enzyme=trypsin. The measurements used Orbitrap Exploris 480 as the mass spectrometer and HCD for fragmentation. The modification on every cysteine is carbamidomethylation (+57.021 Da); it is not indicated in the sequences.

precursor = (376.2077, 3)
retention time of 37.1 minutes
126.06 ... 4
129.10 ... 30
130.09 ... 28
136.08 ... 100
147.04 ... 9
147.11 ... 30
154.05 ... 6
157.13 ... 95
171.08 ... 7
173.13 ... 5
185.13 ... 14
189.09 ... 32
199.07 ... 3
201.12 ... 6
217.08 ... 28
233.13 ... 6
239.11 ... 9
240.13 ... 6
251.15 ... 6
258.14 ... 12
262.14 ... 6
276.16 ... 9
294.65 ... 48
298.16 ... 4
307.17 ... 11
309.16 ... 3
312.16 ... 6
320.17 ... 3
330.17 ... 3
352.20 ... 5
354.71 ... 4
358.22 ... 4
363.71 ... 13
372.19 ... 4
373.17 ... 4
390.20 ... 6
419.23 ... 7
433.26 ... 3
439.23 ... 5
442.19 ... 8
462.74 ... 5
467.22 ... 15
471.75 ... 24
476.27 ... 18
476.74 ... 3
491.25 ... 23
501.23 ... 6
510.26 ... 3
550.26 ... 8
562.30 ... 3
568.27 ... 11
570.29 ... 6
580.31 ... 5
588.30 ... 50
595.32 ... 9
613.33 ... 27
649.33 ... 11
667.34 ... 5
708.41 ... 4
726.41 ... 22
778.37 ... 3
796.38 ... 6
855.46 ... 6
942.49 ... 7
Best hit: ALSELHTVEK [confident, 99%]
Mods: none
Molecular formula: C49H83N13O17
Calculated monoisotopic mass: 1125.6030 Da
Error: -1.5 ppm
Bond coverage: 7 of 9
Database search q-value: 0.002
Stretches of unproven order: A1-L2, T7-V8
Peaks accounted for:
m/z 147.11: y1
m/z 276.16: y2
m/z 476.27: y4
m/z 613.33: y5
m/z 307.17: y5++
m/z 726.41: y6
m/z 363.71: y6++
m/z 855.46: y7
m/z 942.49: y8
m/z 471.75: y8++
m/z 185.13: b2
m/z 129.10: y1-H2O
m/z 130.09: y1-NH3
m/z 258.14: y2-H2O
m/z 595.32: y5-H2O
m/z 298.16: y5-H2O++
m/z 708.41: y6-H2O
m/z 354.71: y6-H2O++
m/z 419.23: y7-H2O++
m/z 462.74: y8-H2O++
m/z 157.13: a2
m/z 173.13: int(LS-CO)
m/z 189.09: int(SE-CO)
m/z 199.07: int(SE-H2O)
m/z 201.12: int(LS)
m/z 217.08: int(SE)
m/z 239.11: int(HT)
m/z 251.15: int(LH)
m/z 312.16: int(LSE-H2O)
m/z 330.17: int(LSE)
m/z 352.20: int(LHT)
m/z 467.22: int(SELH)